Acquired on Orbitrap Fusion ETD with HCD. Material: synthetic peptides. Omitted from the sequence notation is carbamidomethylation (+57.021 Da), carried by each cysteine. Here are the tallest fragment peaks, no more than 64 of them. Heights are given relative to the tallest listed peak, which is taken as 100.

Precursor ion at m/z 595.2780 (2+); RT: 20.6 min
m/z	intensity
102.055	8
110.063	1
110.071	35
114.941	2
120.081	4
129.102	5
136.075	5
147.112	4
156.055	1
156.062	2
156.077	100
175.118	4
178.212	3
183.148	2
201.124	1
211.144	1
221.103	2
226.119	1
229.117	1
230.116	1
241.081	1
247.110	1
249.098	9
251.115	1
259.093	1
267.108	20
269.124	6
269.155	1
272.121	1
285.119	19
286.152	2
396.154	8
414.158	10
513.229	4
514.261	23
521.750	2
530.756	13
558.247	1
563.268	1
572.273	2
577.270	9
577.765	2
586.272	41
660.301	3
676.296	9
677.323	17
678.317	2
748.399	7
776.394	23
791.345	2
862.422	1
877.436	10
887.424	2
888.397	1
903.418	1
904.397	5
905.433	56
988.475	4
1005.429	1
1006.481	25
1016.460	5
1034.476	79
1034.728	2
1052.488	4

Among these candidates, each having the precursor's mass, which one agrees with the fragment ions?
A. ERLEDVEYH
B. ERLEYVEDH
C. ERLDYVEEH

Option C. Matches (b and y ions) = 7 for A, 7 for B and 13 for C.

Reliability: high
Annotated peaks: a1 102.055; imm(H) 110.071; imm(Y) 136.075; y1 156.077; internal LD-CO 201.124; internal LD 229.117; internal EE-H2O 241.081; internal EE 259.093; y2-H2O 267.108; b2-NH3 269.124; y2 285.119; b2 286.152; y3-H2O 396.154; y3 414.158; y4 513.229; b4 514.261; y8-H2O++ 521.750; y8++ 530.756; parent-H2O++ 586.272; b5-NH3 660.301; y5 676.296; b5 677.323; b5 iso1 678.317; a6 748.399; b6 776.394; a7 877.436; b7-H2O 887.424; y7 904.397; b7 905.433; a8 1006.481; b8-H2O 1016.460; b8 1034.476